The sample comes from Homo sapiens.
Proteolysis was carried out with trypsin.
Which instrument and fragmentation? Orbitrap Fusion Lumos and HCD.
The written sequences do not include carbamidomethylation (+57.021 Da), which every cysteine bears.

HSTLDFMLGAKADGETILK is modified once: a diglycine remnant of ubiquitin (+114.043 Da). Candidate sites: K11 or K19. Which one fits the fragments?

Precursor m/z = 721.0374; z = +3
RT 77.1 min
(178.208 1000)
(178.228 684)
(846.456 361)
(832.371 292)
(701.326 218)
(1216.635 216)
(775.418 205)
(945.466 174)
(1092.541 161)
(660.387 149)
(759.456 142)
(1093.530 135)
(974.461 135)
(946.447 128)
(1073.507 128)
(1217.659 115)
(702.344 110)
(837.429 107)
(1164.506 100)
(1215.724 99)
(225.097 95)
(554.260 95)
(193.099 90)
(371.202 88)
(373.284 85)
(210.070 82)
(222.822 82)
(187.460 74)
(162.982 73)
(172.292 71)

y(6)+ at 660.387, y(7)+ at 775.418 and y(8)+ at 846.456: consistent with K11, not with K19. The site is K11, and the peptide is written HSTLDFMLGAK(+114.04)ADGETILK.

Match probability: 99%
Ions assigned: 225.097 is b(2)+, 371.202 is int(GAK(+114.04)), 373.284 is y(3)+, 554.260 is b(5)+, 660.387 is y(6)+, 701.326 is b(6)+, 775.418 is y(7)+, 832.371 is b(7)+, 846.456 is y(8)+, 945.466 is b(8)+, 1073.507 is b(10)+, 1216.635 is y(11)+